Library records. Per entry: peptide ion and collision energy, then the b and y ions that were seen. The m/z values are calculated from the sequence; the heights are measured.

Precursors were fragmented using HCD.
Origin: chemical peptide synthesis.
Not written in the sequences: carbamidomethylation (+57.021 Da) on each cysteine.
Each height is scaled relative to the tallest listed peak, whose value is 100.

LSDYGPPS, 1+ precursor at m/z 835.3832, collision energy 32
203.103=22 "y2"
300.155=100 "y3"
316.150=7 "b3"
357.177=13 "y4"
520.240=1 "y5"
536.235=2 "b5"
633.288=2 "b6"

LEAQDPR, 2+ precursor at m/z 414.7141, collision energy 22
175.119=1 "y1"
243.134=45 "b2"
272.172=100 "y2"
293.651=3 "y5++"
314.171=7 "b3"
358.172=1 "y6++"
387.199=3 "y3"
442.230=3 "b4"
515.257=8 "y4"
557.257=26 "b5"
586.294=76 "y5"
715.337=19 "y6"

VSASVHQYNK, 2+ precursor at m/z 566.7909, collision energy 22
147.113=12 "y1"
187.108=28 "b2"
261.156=15 "y2"
345.177=16 "b4"
424.219=8 "y3"
438.222=12 "y7++"
444.245=7 "b5"
473.741=92 "y8++"
517.257=100 "y9++"
552.278=30 "y4"
581.304=22 "b6"
689.337=73 "y5"
709.363=10 "b7"
788.405=14 "y6"
872.426=17 "b8"
875.437=24 "y7"
946.474=37 "y8"
986.469=19 "b9"
1033.506=16 "y9"

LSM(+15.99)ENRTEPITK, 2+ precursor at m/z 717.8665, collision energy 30
147.113=34 "y1"
201.123=7 "b2"
248.160=100 "y2"
348.159=3 "b3"
361.245=3 "y3"
458.297=82 "y4"
489.221=14 "b8++"
537.748=40 "b9++"
544.291=3 "y9++"
594.290=4 "b10++"
617.808=17 "y10++"
644.814=12 "b11++"
661.324=28 "y11++"
747.345=3 "b6"
848.393=3 "b7"
958.532=7 "y8"
977.436=87 "b8"
1074.488=4 "b9"
1087.574=7 "y9"
1187.573=65 "b10"
1288.620=21 "b11"

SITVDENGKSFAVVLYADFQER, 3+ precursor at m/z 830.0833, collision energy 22
201.123=5 "b2"
302.171=5 "b3"
304.162=5 "y2"
432.220=5 "y3"
521.254=5 "y8++"
579.289=10 "y4"
625.307=25 "b12++"
674.841=55 "b13++"
694.315=35 "y5"
724.375=45 "b14++"
765.353=45 "y6"
780.917=25 "b15++"
928.416=100 "y7"
1041.500=55 "y8"
1140.568=15 "y9"
1144.563=15 "y20++"
1249.606=15 "b12"
1348.674=15 "b13"
1447.743=5 "b14"

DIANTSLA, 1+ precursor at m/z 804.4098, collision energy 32
203.139=16 "y2"
229.118=100 "b2"
290.171=9 "y3"
300.155=61 "b3"
391.219=7 "y4"
414.198=36 "b4"
515.246=55 "b5"
602.278=15 "b6"
715.362=3 "b7"